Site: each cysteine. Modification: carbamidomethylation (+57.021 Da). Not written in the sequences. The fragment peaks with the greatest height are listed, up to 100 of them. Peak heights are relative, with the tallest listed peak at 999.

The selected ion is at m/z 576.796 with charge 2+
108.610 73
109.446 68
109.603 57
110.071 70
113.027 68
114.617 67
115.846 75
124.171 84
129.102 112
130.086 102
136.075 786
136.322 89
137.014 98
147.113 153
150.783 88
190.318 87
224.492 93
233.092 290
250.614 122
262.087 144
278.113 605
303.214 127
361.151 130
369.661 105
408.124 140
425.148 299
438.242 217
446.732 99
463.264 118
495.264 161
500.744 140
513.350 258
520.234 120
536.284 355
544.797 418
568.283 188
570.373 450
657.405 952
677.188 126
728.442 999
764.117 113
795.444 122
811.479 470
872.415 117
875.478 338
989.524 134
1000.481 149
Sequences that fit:
* YNM(ox)ASGPIRK, 99%
Modifications: oxidation on M3; Intensity explained: 72%; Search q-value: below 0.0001; Protein match: DUF1573 domain-containing protein (Fjoh_2277, A5FHL9); Position in protein: 104-113; Measured neutral mass: 1151.577 Da; Residues whose order the peaks leave open: P7-I8
Peak assignments:
m/z 728.44: y7
m/z 657.41: y6
m/z 136.08: imm(Y)
m/z 278.11: b2
m/z 811.48: y8-CH4SO
m/z 570.37: y5
m/z 544.80: precursor-CH4SO²⁺
m/z 875.48: y8
m/z 425.15: b3
m/z 513.35: y4
m/z 438.24: y8²⁺
m/z 568.28: precursor-NH3²⁺
m/z 495.26: y9²⁺
m/z 147.11: y1
m/z 262.09: int NM(ox)
m/z 408.12: b3-NH3
m/z 989.52: y9
m/z 361.15: b3-CH4SO
m/z 303.21: y2
m/z 463.26: y9-CH4SO²⁺
m/z 129.10: y1-H2O
m/z 130.09: y1-NH3

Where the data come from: Sample origin: Flavobacterium johnsoniae UW101. Sample conditions: strain: UW101; extract: SDS-PAGE gel bands, trypsin digest. Protease for the digest: trypsin. Which instrument? Orbitrap Fusion Lumos.